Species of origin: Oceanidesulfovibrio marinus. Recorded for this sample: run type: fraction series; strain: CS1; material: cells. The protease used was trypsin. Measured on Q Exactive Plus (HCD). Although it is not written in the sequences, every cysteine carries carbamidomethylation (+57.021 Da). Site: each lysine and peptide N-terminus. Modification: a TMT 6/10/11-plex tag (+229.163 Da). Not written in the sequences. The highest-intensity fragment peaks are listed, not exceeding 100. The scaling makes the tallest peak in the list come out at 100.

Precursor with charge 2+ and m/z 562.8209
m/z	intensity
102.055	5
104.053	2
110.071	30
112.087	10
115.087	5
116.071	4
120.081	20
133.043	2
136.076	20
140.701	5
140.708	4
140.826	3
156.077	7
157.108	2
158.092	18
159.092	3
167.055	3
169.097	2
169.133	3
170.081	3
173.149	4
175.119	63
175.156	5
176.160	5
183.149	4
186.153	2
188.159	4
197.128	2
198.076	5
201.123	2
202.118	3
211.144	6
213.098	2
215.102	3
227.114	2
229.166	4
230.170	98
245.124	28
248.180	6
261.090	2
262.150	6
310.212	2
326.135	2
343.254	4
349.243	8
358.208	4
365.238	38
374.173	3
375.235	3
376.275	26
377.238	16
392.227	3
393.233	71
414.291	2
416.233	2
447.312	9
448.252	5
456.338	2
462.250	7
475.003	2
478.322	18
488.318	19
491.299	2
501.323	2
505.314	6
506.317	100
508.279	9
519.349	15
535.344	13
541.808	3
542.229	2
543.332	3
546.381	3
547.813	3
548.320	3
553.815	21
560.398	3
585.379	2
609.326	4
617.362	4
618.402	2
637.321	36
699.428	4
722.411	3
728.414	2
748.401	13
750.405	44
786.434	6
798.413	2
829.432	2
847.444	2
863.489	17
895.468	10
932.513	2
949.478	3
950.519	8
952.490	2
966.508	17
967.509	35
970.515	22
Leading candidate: FMELISR - 99%
Modified residues: only the fixed ones
Mass error: +0.9 ppm
Bonds covered: 6 of 6
Order not fixed by the main ion series: none
Ions assigned:
mz,ion
102.06,immonium E
104.05,immonium M
112.09,immonium R-NH3
120.08,immonium F
157.11,y1-H2O
158.09,y1-NH3
175.12,y1
230.17,tag ion
245.12,y2-NH3
262.15,y2
349.24,a1
358.21,y3-NH3
374.17,internal MEL
375.24,y3
377.24,b1
488.32,y4
508.28,b2
553.82,precursor-H2O++
609.33,a3
617.36,y5
637.32,b3
722.41,a4
748.40,y6
750.41,b4
863.49,b5
932.51,b6-H2O
950.52,b6